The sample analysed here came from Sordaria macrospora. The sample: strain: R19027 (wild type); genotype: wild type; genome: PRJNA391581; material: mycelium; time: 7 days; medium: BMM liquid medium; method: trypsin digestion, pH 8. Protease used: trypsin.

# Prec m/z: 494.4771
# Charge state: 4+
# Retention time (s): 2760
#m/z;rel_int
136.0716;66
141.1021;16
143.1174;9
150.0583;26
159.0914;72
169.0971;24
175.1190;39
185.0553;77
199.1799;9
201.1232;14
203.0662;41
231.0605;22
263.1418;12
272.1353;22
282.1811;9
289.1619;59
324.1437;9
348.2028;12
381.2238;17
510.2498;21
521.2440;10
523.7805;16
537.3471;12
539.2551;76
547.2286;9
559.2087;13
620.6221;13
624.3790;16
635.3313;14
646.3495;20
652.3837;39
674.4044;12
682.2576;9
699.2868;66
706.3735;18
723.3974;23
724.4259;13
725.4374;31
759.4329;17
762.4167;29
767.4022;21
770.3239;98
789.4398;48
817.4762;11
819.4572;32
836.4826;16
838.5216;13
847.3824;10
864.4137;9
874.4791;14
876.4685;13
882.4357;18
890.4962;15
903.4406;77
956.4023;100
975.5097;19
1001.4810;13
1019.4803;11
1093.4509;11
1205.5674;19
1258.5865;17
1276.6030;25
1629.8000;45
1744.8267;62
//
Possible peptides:
1) DDDGRLPIHWAC[Carbamidomethyl]SYNR 99%
PTMs: carbamidomethylation on C12
Monoisotopic mass: 1973.8802 Da
Intensity explained: 53%
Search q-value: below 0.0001
Protein match: Uncharacterized protein (SMACR_00483, A0A8S8ZWY2)
Residues: 35-50
Protein's organism: Sordaria macrospora
Fragment matches: 956.40 [y7] | 770.32 [y6] | 539.26 [y4] | 159.09 [W immonium] | 699.29 [y5] | 1744.83 [y14] | 289.16 [y2] | 1629.80 [y13] | 203.07 [a2] | 175.12 [y1] | 1276.60 [b11] | 231.06 [b2] | 272.14 [y2-NH3] | 510.25 [b9++] | 1205.57 [b10] | 882.44 [b8] | 1258.59 [b11-H2O] | 559.21 [b5] | 1001.48 [b9-H2O] | 620.62 [y15+++] | 348.20 [internal-PIH] | 1019.48 [b9] | 1093.45 [y8] | 521.24 [y4-H2O] | 324.14 [internal-HW] | 682.26 [y5-NH3] | 547.23 [y8++] | 864.41 [b8-H2O]